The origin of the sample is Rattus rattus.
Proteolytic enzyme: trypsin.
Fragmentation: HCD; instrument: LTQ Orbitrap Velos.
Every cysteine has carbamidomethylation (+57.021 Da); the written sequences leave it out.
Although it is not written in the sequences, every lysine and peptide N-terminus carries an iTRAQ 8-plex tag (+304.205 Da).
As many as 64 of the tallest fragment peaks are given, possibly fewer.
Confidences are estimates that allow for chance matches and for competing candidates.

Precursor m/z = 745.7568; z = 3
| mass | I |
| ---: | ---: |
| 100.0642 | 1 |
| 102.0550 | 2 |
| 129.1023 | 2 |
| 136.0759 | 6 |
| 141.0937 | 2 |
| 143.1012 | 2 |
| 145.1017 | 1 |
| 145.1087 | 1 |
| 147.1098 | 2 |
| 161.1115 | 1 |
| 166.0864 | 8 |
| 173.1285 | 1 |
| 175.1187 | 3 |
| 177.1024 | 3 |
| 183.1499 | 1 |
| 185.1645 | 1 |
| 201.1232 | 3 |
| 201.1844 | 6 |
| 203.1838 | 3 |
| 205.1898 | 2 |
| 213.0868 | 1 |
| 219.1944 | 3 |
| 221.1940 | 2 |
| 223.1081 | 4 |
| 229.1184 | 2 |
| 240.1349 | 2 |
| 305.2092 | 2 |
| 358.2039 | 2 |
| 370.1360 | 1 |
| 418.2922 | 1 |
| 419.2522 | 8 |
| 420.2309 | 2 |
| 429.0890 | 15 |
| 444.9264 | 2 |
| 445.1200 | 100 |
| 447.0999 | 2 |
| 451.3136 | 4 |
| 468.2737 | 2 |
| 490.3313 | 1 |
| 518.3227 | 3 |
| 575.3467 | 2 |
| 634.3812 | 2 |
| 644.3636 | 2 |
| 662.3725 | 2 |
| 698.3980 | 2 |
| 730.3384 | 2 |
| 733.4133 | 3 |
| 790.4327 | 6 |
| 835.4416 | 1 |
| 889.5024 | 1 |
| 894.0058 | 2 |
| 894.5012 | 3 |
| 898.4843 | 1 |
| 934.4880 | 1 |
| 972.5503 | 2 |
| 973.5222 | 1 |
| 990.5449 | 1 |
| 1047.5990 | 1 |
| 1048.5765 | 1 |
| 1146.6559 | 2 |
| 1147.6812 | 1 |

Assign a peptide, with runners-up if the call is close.
NVGSAGVTVVIVRDDLLGF
Probability: 99%

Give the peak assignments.
166.09 y1; 223.11 y2; 835.44 y7; 934.49 y8; 1047.60 y9; 1146.66 y10; 419.25 b1; 518.32 b2; 575.35 b3; 662.37 b4; 733.41 b5; 790.43 b6; 889.50 b7; 990.54 b8; 894.01 b15(2+); 644.36 b4-H2O; 972.55 b8-H2O; 973.52 b8-NH3; 490.33 a2; 634.38 a4; 305.21 cleaved tag; 894.50 b15(2+) 13C